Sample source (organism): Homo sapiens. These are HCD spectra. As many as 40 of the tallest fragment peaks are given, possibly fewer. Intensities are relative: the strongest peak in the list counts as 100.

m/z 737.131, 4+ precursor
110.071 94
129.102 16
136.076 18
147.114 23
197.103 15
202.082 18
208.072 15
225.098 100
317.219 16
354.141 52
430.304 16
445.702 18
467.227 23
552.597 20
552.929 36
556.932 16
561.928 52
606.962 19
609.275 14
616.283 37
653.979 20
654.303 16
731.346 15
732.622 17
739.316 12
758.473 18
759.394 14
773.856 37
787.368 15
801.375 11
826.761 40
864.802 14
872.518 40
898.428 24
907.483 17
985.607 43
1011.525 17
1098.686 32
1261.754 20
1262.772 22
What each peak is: 147.11 [y1 +K] | 317.22 [y3 +GL] | 430.30 [y4 +L] | 758.47 [y8] | 872.52 [y9 +N] | 985.61 [y10 +L] | 1098.69 [y11 +I] | 1261.75 [y12 +Y] | 826.76 [y23+++] | 907.48 [y25+++ +EL] | 225.10 [b2 +SH] | 354.14 [b3 +E] | 467.23 [b4 +L] | 773.86 [b14++] | 561.93 [b15+++ +H] | 616.28 [b16+++ +Y] | 653.98 [b17+++ +I] | 801.38 [b22+++] | 129.10 [y1-H2O] | 197.10 [a2] | 732.62 [precursor-NH3++++] | 110.07 [imm H] | 136.08 [imm Y]
Matches: {"SHELPC(+57.02)GHTQTVQAHYILNGGTLLGLK picked at isotope +1": 0.85}
Molecular formula: C129H206N38O39S | Theoretical neutral mass: 2943.5025 Da | Intensity explained: 71% | Order taken from the database: S1-H2, P5-A14, G20-T22, G25-L26